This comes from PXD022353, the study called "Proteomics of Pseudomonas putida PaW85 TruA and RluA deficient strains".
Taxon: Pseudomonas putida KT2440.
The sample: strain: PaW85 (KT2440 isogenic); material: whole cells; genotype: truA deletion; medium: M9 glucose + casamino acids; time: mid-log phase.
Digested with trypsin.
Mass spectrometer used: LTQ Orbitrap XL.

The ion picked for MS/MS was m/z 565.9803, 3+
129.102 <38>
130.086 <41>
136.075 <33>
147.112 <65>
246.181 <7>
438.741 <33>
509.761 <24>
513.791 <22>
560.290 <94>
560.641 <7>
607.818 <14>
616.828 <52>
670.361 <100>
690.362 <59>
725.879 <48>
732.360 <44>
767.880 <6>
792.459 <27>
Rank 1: RQAVTNPHNTLFAVK (0.99)
PTMs: none | Elemental formula: C75H122N24O21 | Calculated mass: 1694.9216 Da | Intensity explained: 83% | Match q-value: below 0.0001 | From protein: Chaperone protein DnaK (dnaK, Q88DU2) | Residues: 56-70
Matched peaks: {"y1-H2O": 129.102, "y1-NH3": 130.086, "y1": 147.112, "y2": 246.181, "b9(2+)": 509.761, "y9(2+)": 513.791, "b10(2+)": 560.290, "b11-H2O(2+)": 607.818, "b11(2+)": 616.828, "b6": 670.361, "b12(2+)": 690.362, "b13(2+)": 725.879, "y7": 792.459}